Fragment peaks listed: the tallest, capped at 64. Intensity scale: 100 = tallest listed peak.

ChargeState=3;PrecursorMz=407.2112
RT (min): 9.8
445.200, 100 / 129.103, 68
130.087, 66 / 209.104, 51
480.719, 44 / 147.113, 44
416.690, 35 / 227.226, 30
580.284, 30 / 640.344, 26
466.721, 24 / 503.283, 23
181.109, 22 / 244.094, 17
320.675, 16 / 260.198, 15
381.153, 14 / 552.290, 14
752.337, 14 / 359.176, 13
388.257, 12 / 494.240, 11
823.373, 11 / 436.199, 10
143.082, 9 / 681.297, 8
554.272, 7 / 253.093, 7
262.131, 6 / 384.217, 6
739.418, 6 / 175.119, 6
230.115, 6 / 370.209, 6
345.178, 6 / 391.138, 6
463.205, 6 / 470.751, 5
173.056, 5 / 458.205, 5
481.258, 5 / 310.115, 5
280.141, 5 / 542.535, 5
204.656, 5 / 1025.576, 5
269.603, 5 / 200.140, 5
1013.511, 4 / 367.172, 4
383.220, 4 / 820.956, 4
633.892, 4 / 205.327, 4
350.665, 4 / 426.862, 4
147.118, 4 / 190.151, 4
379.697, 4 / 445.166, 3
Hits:
- HAASNVHDGALK (confident, 99%)
Formula: C51H82N18O17
Theoretical neutral mass: 1218.6105 Da
Error: +1.0 ppm
Cleavages seen: 10 of 11
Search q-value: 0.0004
From protein: Exonuclease 3'-5' domain-containing protein 2 (exd2, B0JZN3)
Residues: 457-468
Taxon: Danio rerio
Termini: one end was not made by the enzyme
Residues whose order the peaks leave open: H1-A2
Peak assignments: y1-H2O (129.103), y1-NH3 (130.087), int. AA (143.082), y1 (147.113), int. DG (173.056), a2 (181.109), b2 (209.104), int. AAS (230.115), int. DGA (244.094), int. HD (253.093), y2 (260.198), b3-H2O (262.131), b3 (280.141), int. HDG (310.115), y6++ (320.675), b7-NH3++ (350.665), b7++ (359.176), b4 (367.172), y7++ (370.209), int. HDGA (381.153), y4 (388.257), b8++ (416.690), b9-H2O++ (436.199), b9++ (445.200), b5-H2O (463.205), y9++ (470.751), b10++ (480.719), y5 (503.283), a6 (552.290), b6 (580.284), y6 (640.344), y7 (739.418)

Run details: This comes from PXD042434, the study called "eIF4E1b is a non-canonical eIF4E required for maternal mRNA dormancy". The specimen is from Danio rerio. Digestion protease: trypsin. Fragmentation used: HCD.